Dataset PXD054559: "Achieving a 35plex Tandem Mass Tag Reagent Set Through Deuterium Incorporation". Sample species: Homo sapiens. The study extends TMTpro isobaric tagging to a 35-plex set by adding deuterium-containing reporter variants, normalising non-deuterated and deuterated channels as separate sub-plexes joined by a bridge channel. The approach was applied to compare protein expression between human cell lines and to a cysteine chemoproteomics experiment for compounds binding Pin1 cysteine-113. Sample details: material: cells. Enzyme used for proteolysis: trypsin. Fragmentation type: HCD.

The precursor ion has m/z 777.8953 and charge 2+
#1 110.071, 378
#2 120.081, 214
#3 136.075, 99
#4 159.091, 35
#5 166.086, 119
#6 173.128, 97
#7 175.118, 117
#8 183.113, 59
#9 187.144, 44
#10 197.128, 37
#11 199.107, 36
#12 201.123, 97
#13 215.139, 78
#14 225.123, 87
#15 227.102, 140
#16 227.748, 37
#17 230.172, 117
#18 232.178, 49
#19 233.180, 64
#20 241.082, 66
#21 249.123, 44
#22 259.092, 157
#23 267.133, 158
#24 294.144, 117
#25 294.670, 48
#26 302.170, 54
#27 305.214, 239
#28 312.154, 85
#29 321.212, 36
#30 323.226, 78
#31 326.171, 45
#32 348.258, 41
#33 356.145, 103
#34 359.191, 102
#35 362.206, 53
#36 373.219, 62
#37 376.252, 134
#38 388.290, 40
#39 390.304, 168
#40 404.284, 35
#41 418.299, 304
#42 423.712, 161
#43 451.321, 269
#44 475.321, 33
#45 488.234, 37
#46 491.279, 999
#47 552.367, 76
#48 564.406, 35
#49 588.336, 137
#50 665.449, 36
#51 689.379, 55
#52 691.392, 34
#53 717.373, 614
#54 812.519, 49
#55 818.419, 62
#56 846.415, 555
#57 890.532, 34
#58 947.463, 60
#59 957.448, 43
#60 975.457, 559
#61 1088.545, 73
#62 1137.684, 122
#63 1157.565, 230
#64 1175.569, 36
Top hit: (tmtpro)-ADPEEELSLTF
ID confidence: secure
Modified residues: a TMTpro tag on the N-terminus
Formula: C63[13C]7H108N12[15N]2O25
Error: -1.6 ppm
Matched intensity: 64%
Organism: Homo sapiens
Neutral mass: 1553.776 Da
Peptide ends: one end was not made by the enzyme
Stretches of unproven order: none
What each peak is: immonium F 120.081, y1 166.086, int LS-CO 173.128, int LS-H2O 183.113, int LT-CO 187.144, int LT-H2O 197.128, int PE-CO 199.107, int LS 201.123, int LT 215.139, int PE 227.102, int EE-H2O 241.082, y2-H2O 249.123, int EE 259.092, y2 267.133, int SLT 302.170, whole tag 305.214, a1 348.258, int PEE 356.145, y3-H2O 362.206, b1 376.252, b2 491.279, b3 588.336, a4 689.379, b4 717.373, a5 818.419, b5 846.415, a6 947.463, b6-H2O 957.448, b6 975.457, b7 1088.545, b8-H2O 1157.565, b8 1175.569